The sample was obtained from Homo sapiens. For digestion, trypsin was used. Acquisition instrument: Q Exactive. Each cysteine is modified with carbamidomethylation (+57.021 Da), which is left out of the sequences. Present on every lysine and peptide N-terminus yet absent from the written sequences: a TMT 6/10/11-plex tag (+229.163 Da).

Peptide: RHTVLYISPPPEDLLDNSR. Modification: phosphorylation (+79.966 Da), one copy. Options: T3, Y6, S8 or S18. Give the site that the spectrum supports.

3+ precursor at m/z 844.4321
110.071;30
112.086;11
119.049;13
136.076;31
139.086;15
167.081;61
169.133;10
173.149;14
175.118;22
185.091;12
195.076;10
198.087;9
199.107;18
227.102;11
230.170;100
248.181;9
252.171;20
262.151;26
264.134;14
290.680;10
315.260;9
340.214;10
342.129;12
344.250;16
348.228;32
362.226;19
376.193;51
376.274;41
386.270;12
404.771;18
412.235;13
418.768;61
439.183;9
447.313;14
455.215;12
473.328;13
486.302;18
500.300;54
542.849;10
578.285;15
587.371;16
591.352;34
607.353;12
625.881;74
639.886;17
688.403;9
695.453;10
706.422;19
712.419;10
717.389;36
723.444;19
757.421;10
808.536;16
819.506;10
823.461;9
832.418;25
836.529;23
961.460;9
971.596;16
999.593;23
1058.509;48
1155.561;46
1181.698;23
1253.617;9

The modified site is S8, giving RHTVLYIS[Phospho]PPPEDLLDNSR. On the basis of b6(2+) at 500.300 and b6 at 999.593, the site that fits is S8, not Y6. Placement on S8 fits b5(2+) at 418.768, b6(2+) at 500.300 and b6 at 999.593; placement on T3 does not. Evidence: y3 at 376.193, y9 at 1058.509 and y10 at 1155.561. Fits S8. Does not fit S18.

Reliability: near certain, 99%
Marked peaks: 110.07: imm(H), 112.09: imm(R-17), 136.08: imm(Y), 175.12: y1, 199.11: int PE-28, 227.10: int PE, 230.17: whole tag, 262.15: y2, 342.13: int PED, 362.23: b4(2+), 376.19: y3, 386.27: b1, 418.77: b5(2+), 439.18: int PPED, 455.22: int PEDL, 500.30: b6(2+), 578.29: y10(2+), 591.35: b8-98(2+), 607.35: b3-17, 688.40: b10-98(2+), 695.45: a4, 706.42: b4-17, 717.39: y6, 723.44: b4, 808.54: a5, 819.51: b5-17, 832.42: y7, 836.53: b5, 961.46: y8, 971.60: a6, 999.59: b6, 1058.51: y9, 1155.56: y10, 1181.70: b8-98